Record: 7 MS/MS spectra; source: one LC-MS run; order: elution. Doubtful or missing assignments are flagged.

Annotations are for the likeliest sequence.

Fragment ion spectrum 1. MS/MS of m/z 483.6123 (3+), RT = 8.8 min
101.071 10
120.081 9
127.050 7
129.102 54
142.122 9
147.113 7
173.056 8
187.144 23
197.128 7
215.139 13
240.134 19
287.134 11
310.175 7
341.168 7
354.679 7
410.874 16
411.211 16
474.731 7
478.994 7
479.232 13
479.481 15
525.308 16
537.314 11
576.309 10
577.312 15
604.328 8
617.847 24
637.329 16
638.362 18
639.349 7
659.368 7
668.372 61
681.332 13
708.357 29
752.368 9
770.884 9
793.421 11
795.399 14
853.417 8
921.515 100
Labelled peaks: 147.113 is y1 +K, 537.314 is y4 +YAR, 638.362 is y5 +T, 921.515 is y8 +PSV, 525.308 is y9^2 +K, 617.847 is y11^2 +GQ, 668.372 is y12^2 +T, 215.139 is b2 +IT, 129.102 is y1-H2O, 659.368 is y12-H2O^2, 197.128 is b2-H2O, 187.144 is a2, 287.134 is int TGQ, 101.071 is Q immonium
Sequences that fit:
1) ITGQKPSVTYARK 99%
Modifications: none
Chemical formula: C64H109N19O19
Error: +0.2 ppm
Backbone bonds with an ion: 7 of 12
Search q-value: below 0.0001
Protein match: Large ribosomal subunit protein uL5 (rplE, B2UQM3)

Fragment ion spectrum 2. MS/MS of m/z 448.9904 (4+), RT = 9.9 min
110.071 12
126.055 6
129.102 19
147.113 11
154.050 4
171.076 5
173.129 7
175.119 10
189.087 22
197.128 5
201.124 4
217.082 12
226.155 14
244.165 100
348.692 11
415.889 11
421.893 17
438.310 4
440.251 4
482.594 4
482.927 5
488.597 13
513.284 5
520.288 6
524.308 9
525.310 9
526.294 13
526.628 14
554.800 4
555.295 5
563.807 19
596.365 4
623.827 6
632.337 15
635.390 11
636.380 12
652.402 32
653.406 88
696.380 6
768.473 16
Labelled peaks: 175.119 is y1 +R, 596.365 is y5, 513.284 is y9^2, 563.807 is y10^2 +T, 632.337 is y11^2 +H, 421.893 is y11^3, 488.597 is y13^3 +SI, 526.294 is y14^3 +I, 217.082 is b2 +SE, 440.251 is y8-NH3^2, 554.800 is y10-H2O^2, 555.295 is y10-NH3^2, 623.827 is y11-NH3^2, 189.087 is a2, 110.071 is H immonium, 526.628 is y14^3 iso1
Sequences that fit:
1) SEISIHTESGRPPARR 90%
Modifications: none
Chemical formula: C74H125N27O25
Error: -0.8 ppm
Backbone bonds with an ion: 7 of 15
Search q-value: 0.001
Protein match: Aerotolerance regulator N-terminal domain-containing protein (Amuc_1165, B2URA5)

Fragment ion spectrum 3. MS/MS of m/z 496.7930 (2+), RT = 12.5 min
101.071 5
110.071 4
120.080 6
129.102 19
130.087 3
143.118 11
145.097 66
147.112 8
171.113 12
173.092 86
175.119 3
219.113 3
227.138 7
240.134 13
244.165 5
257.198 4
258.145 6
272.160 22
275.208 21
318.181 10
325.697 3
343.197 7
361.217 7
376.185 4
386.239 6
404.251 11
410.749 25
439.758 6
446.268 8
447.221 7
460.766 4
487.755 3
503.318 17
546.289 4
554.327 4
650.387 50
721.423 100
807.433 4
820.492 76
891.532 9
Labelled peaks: 147.112 is y1 +K, 275.208 is y2 +K, 404.251 is y3 +E, 503.318 is y4 +V, 650.387 is y5 +F, 325.697 is y5^2, 721.423 is y6 +A, 361.217 is y6^2, 820.492 is y7 +V, 410.749 is y7^2, 891.532 is y8 +A, 446.268 is y8^2, 173.092 is b2 +TA, 272.160 is b3 +V, 343.197 is b4 +A, 129.102 is y1-H2O, 130.087 is y1-NH3, 257.198 is y2-H2O, 386.239 is y3-H2O, 145.097 is a2, 244.165 is a3, 143.118 is int AV-CO, 171.113 is int AV, 219.113 is int AF, 240.134 is int EK-H2O, 258.145 is int EK, 318.181 is int VAF, 376.185 is int FVE, 447.221 is int AFVE, 120.080 is F immonium
Sequences that fit:
1) TAVAFVEKK 99%
Modifications: none
Chemical formula: C46H77N11O13
Error: +1.2 ppm
Backbone bonds with an ion: 8 of 8
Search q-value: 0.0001
Protein match: Translation initiation factor IF-1 (Amuc_1324, B2UKM5)

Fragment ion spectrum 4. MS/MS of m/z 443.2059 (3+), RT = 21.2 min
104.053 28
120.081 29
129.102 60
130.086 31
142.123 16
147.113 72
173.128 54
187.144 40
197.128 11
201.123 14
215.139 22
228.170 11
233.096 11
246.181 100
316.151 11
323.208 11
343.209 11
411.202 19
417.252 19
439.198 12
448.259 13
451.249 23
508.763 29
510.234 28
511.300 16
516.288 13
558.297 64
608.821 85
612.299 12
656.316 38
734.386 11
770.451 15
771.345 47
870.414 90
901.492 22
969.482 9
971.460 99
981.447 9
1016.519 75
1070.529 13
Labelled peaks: 147.113 is y1 +K, 734.386 is y6, 129.102 is y1-H2O, 130.086 is y1-NH3, 233.096 is a2, 104.053 is M immonium, 120.081 is F immonium
Sequences that fit:
1) MEADFNDMVKK 60%

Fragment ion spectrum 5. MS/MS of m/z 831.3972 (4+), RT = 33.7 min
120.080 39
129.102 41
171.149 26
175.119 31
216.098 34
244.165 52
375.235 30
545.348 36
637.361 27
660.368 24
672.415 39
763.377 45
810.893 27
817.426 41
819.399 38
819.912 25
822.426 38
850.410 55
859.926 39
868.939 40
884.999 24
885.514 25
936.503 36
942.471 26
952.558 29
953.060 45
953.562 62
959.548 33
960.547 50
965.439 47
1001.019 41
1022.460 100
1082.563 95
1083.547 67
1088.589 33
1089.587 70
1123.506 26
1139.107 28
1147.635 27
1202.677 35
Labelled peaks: 175.119 is y1 +R, 375.235 is y3 +LS, 660.368 is y6 +DGI, 763.377 is y7 +C, 850.410 is y8 +S, 965.439 is y9 +D, 1022.460 is y10 +G, 1123.506 is y11 +T, 819.399 is b15^2, 868.939 is b16^2 +V, 942.471 is b17^2 +F, 810.893 is b15-NH3^2, 859.926 is b16-H2O^2, 216.098 is int GAS, 120.080 is F immonium
Sequences that fit:
1) IAEAEHEKGNPFQVSVFTGASTGDSCDGILSR 90%
Modifications: none
Chemical formula: C141H220N40O51S
Error: +0.8 ppm
Backbone bonds with an ion: 11 of 31
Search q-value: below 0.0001
Protein match: Succinate CoA transferase (Amuc_0206, B2UMA1)

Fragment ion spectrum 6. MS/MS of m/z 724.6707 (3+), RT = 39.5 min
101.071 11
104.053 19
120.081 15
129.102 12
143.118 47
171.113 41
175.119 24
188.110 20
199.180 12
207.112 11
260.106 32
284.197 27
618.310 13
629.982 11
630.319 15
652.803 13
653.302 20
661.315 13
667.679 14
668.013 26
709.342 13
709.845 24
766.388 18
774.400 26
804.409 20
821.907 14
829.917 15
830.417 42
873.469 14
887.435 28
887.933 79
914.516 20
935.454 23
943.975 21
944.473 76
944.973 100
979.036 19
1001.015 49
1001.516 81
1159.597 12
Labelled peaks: 618.310 is y6, 804.409 is y8 +SV, 935.454 is y9 +M, 129.102 is y1-H2O, 207.112 is a2, 101.071 is Q immonium, 104.053 is M immonium, 120.081 is F immonium
Sequences that fit:
1) SFDAAAQDGFQVMSVAEAAEK 60%

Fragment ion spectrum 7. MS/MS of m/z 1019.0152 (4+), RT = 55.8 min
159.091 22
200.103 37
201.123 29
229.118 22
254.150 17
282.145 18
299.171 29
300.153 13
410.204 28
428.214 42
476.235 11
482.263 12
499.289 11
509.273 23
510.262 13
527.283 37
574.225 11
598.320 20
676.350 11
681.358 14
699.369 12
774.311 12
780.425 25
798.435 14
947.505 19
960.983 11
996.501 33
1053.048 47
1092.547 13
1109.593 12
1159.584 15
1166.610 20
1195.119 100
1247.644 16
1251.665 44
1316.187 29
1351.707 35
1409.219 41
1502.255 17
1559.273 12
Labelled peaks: 476.235 is y4, 676.350 is y6 +TV, 947.505 is y9 +GTI, 1247.644 is y12 +GKD, 960.983 is y18^2, 996.501 is y19^2 +A, 1053.048 is y20^2 +I, 1109.593 is y21^2 +I, 1166.610 is y22^2 +N, 1195.119 is y23^2 +G, 1251.665 is y24^2 +I, 1316.187 is y25^2 +E, 1351.707 is y26^2 +A, 1409.219 is y27^2 +D, 1502.255 is y28^2 +W, 1559.273 is y29^2 +N, 1092.547 is y31^3 +SA, 229.118 is b2 +EV, 300.153 is b3 +A, 428.214 is b4 +Q, 527.283 is b5 +V, 598.320 is b6 +A, 699.369 is b7 +T, 798.435 is b8 +V, 282.145 is b3-H2O, 410.204 is b4-H2O, 509.273 is b5-H2O, 510.262 is b5-NH3, 681.358 is b7-H2O, 780.425 is b8-H2O, 201.123 is a2, 499.289 is a5, 200.103 is int AQ, 299.171 is int VAQ, 159.091 is W immonium
Sequences that fit:
1) EVAQVATVSANWDAEIGNIIAEAMDKVGKDGTITVEEAK 99%
Modifications: none
Chemical formula: C175H286N46O63S
Error: +0.2 ppm
Backbone bonds with an ion: 23 of 38
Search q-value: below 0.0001
Protein match: Chaperonin GroEL (groEL, B2UKV8)

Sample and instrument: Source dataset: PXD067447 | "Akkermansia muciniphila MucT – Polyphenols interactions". Species sampled: Akkermansia muciniphila ATCC BAA-835. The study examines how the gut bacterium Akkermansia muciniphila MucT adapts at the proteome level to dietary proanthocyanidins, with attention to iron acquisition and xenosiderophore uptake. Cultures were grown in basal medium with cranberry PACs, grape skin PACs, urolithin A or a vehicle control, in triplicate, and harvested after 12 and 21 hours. Digest: trypsin. Acquired on Orbitrap Exploris 480 with HCD.